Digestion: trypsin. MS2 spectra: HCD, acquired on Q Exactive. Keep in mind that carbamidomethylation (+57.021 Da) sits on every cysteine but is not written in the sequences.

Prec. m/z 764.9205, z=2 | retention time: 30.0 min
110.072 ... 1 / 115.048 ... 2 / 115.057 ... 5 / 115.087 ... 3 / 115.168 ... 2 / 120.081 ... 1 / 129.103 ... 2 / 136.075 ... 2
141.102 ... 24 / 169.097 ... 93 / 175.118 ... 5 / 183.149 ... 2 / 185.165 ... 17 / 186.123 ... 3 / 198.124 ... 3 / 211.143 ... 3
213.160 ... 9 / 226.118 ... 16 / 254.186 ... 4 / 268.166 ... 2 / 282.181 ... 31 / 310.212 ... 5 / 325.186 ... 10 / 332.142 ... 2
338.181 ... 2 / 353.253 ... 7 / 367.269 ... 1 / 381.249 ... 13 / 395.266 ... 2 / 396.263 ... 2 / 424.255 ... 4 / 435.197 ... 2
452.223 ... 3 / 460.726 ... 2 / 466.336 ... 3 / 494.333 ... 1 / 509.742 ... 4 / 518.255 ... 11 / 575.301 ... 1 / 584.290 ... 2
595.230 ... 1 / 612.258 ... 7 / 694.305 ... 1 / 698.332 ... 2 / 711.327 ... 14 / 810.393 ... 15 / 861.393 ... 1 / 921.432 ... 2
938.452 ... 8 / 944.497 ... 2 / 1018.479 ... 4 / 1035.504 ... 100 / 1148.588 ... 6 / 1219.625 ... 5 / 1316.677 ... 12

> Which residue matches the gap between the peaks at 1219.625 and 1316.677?
Delta = 97.052; match: proline (P) (residue mass 97.053).

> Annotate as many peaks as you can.
136.075 → immonium Y
141.102 → int PA-CO
169.097 → int PA
175.118 → y_1
183.149 → int LP-CO
185.165 → a_2
198.124 → int PQ-CO
211.143 → int LP
213.160 → b_2
226.118 → int PQ
282.181 → int LPA
310.212 → b_3
325.186 → int PQV
338.181 → y_2
353.253 → a_4
381.249 → b_4
395.266 → int LPAL
424.255 → int PQVV
435.197 → y_3-NH3
452.223 → y_3
466.336 → a_5
494.333 → b_5
509.742 → y_8-NH3++
518.255 → y_8++
595.230 → y_4-NH3
612.258 → y_4
698.332 → int PQVVCN
711.327 → y_5
810.393 → y_6
921.432 → y_7-NH3
938.452 → y_7
1018.479 → y_8-NH3
1035.504 → y_8
1148.588 → y_9
1219.625 → y_10
1316.677 → y_11

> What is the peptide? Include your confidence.
VLPALPQVVCNYR
Match probability: 0.99

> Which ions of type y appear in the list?
y1, y2, y3, y4, y5, y6, y7, y8, y9, y10 and y11.

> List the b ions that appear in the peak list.
b2, b3, b4 and b5.

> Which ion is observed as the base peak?
The identity of the m/z 1035.504 peak is y_8: the last 8 residues (PQVVCNYR), charge 1+.